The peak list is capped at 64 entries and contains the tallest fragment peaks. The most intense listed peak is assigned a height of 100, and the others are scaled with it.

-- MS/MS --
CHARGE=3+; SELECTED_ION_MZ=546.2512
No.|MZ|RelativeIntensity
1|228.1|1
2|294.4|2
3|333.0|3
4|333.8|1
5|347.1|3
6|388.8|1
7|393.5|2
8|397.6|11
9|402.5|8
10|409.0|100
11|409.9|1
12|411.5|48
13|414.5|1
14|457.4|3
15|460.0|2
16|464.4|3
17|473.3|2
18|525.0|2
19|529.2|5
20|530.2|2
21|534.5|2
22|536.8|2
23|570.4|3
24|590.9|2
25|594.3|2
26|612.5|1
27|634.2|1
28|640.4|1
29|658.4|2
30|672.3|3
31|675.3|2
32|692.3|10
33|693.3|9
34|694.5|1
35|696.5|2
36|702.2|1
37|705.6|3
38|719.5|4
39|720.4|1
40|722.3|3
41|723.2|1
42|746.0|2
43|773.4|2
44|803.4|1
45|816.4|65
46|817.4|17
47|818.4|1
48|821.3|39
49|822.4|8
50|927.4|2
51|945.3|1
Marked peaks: 294.4 -> y2, 402.5 -> b7-H2O²⁺, 409.0 -> y6²⁺, 411.5 -> b7²⁺, 457.4 -> y3, 460.0 -> b8²⁺, 464.4 -> y7-H2O²⁺, 529.2 -> b5, 530.2 -> b5 13C, 570.4 -> y4, 672.3 -> b11²⁺, 692.3 -> b6, 696.5 -> y11-H2O²⁺, 705.6 -> y11²⁺, 719.5 -> y5, 720.4 -> y5 13C, 816.4 -> y6, 817.4 -> y6 13C, 821.3 -> b7, 822.4 -> b7 13C
First choice: VKGEDYEPC(+45.99)LYFK
Chance of being right: 99%
Could also be: none close
Elemental formula: C75H109N15O22S2
Theoretical neutral mass: 1635.7313 Da
Neutral mass: 1635.732 Da

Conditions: The sample under study is from Bemisia tabaci. The sample: material: whole adult insects; medium: cotton seedlings. Proteins were subjected to digestion with trypsin. The instrument was LTQ Orbitrap Velos. MS2 resolution: low (0.5 m/z tolerance).